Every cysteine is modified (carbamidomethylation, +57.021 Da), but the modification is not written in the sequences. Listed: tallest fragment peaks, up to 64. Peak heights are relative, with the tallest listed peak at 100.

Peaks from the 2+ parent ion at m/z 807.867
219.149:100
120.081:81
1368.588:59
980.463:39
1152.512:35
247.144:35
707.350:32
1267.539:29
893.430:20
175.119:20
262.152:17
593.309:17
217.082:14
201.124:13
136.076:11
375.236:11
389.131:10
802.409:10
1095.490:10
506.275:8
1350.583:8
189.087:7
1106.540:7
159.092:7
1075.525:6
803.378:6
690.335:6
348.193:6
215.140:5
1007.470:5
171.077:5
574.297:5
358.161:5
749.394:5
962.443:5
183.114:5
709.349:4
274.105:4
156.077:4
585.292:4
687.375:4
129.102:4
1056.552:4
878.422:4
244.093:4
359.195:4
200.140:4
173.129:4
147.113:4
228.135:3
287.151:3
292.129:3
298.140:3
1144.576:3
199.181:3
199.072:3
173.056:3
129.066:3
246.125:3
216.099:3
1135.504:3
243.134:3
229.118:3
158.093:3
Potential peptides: {"FVTDGDSWNSMISR": "99%"}
Elemental formula: C69H103N19O24S
Monoisotopic mass: 1613.7144 Da
Share of listed intensity explained: 79%
Peak assignments:
immonium F	120.081
y1-NH3	158.093
immonium W	159.092
int DG	173.056
int VT-CO	173.129
y1	175.119
int VT-H2O	183.114
int TD-CO	189.087
int TD-H2O	199.072
int VT	201.124
int TD	217.082
a2	219.149
b2	247.144
y2	262.152
int TDG	274.105
b3	348.193
y3	375.236
int TDGD	389.131
y4	506.275
y5	593.309
y6	707.350
y7	893.430
y8	980.463
y9	1095.490
y10	1152.512
y11	1267.539
y12-H2O	1350.583
y12	1368.588

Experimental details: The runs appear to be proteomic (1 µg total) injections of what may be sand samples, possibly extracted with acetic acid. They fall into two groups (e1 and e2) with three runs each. Proteolysis: trypsin. Peptide fragmentation: HCD.